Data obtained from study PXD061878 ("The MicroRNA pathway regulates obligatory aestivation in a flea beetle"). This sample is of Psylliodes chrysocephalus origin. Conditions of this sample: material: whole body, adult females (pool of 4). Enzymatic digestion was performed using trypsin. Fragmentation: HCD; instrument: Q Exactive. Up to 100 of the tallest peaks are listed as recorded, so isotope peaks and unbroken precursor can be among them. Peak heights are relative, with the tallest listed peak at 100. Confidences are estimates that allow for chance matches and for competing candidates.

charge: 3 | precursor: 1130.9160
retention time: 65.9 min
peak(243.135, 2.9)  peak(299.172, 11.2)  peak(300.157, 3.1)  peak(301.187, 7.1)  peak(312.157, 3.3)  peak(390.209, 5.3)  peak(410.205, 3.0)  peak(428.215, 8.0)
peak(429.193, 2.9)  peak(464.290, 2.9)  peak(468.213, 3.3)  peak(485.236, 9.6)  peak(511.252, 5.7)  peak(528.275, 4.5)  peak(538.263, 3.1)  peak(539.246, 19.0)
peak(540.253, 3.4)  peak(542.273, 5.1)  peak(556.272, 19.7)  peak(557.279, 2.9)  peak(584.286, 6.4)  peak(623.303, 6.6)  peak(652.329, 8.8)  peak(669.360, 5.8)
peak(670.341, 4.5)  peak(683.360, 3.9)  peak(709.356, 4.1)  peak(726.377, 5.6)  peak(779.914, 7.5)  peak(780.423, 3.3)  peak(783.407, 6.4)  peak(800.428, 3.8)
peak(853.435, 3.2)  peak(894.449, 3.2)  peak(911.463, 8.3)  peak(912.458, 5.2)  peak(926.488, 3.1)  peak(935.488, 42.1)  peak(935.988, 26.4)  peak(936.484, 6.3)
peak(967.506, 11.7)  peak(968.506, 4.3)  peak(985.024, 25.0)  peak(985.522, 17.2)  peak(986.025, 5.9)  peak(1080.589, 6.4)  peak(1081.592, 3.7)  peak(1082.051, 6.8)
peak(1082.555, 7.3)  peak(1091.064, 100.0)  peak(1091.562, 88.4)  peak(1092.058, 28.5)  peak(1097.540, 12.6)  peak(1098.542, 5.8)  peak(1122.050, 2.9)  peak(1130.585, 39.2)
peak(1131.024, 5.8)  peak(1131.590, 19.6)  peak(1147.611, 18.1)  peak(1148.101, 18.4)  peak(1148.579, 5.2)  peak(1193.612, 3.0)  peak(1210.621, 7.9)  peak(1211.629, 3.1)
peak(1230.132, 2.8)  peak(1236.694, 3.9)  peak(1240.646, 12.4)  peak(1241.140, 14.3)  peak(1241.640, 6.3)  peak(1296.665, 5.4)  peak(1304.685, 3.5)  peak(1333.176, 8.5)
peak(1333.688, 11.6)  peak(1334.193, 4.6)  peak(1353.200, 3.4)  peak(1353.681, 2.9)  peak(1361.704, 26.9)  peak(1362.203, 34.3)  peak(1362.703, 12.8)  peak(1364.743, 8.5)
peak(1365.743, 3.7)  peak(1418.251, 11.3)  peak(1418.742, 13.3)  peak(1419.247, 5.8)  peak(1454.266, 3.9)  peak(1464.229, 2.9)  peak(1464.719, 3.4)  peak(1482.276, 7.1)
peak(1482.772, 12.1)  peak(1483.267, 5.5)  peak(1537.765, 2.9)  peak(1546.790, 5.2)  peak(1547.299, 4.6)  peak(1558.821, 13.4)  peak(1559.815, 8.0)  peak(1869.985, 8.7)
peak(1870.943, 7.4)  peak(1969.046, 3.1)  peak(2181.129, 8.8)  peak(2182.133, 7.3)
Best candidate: (cam)-GALEGALGGQWIPDVPVDGHGAGVIGGGIVGHGSAR (very low, 30%)
Explained peaks: 390.209: y4; 584.286: y6; 683.360: y7; 967.506: y11; 1080.589: y12; 1236.694: y14; 1364.743: y16; 1558.821: y18; 779.914: y18^2; 1869.985: y21; 935.488: y21^2; 1969.046: y22; 985.024: y22^2; 2181.129: y24; 1091.064: y24^2; 1147.611: y25^2; 1240.646: y26^2; 1304.685: y27^2; 1333.176: y28^2; 1361.704: y29^2; 1418.251: y30^2; 1482.276: y32^2; 1546.790: y33^2; 299.172: b3; 428.215: b4; 485.236: b5; 556.272: b6; 669.360: b7; 726.377: b8; 783.407: b9; 911.463: b10; 1097.540: b11; 1210.621: b12; 926.488: y21-H2O^2; 1082.051: y24-H2O^2; 1353.200: y29-NH3^2; 1537.765: y33-H2O^2; 410.205: b4-H2O; 538.263: b6-H2O; 894.449: b10-NH3; 1193.612: b12-NH3; 528.275: a6; 243.135: LE internal; 300.157: LEG internal; 312.157: PDV internal; 623.303: PDVPVD internal; 557.279: b6 isotope; 935.988: y21^2 isotope; 936.484: y21^2 2nd isotope; 968.506: y11 isotope; 985.522: y22^2 isotope; 986.025: y22^2 2nd isotope; 1081.592: y12 isotope; 1082.555: y24-H2O^2 isotope; 1091.562: y24^2 isotope; 1092.058: y24^2 2nd isotope; 1098.542: b11 isotope; 1211.629: b12 isotope; 1241.140: y26^2 isotope; 1241.640: y26^2 2nd isotope; 1333.688: y28^2 isotope; 1334.193: y28^2 2nd isotope; 1362.203: y29^2 isotope; 1362.703: y29^2 2nd isotope; 1365.743: y16 isotope; 1418.742: y30^2 isotope; 1419.247: y30^2 2nd isotope; 1482.772: y32^2 isotope; 1483.267: y32^2 2nd isotope; 1547.299: y33^2 isotope; 1559.815: y18 isotope; 2182.133: y24 isotope